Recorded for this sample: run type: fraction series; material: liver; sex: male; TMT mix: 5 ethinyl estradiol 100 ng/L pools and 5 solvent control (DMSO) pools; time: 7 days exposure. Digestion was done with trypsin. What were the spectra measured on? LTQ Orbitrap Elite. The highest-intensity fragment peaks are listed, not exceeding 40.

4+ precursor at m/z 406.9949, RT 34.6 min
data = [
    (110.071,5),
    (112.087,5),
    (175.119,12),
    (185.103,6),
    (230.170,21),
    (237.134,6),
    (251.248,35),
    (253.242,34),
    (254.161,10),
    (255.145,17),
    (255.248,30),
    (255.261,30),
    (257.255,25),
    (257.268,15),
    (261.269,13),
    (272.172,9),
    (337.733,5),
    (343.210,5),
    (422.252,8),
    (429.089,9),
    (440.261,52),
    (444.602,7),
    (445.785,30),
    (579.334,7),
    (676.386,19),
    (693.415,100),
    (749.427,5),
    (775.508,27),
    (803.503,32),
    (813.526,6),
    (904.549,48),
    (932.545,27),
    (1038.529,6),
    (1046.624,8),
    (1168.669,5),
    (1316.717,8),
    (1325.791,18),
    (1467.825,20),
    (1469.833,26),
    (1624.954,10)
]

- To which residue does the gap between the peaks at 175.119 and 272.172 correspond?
  The interval measures 97.053 and matches proline (P), residue mass 97.053.

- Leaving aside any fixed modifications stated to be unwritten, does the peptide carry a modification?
  Reportable modification: yes; a TMT 6/10/11-plex tag on the N-terminus and a TMT 6/10/11-plex tag on K1.

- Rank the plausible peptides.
  [TMT6plex]-K[TMT6plex]SEEPRPAPR
Estimated confidence: 99%

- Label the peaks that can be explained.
  y_6 693.415 | y_4 440.261 | a_4 904.549 | b_3 803.503 | a_3 775.508 | b_4 932.545 | cleaved tag 230.170 | y_6-NH3 676.386 | y_2-NH3 255.145 | y_1 175.119 | prec 1624.954 | y_2-H2O 254.161 | y_2 272.172 | y_4-H2O 422.252 | y_5-NH3 579.334 | y_9 1038.529 | immonium R-NH3 112.087 | b_2 2+ 337.733 | y_3 343.210 | b_6-NH3 1168.669

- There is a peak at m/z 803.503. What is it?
  It is b_3 at m/z 803.503: the first 3 residues (KSE), charge 1+.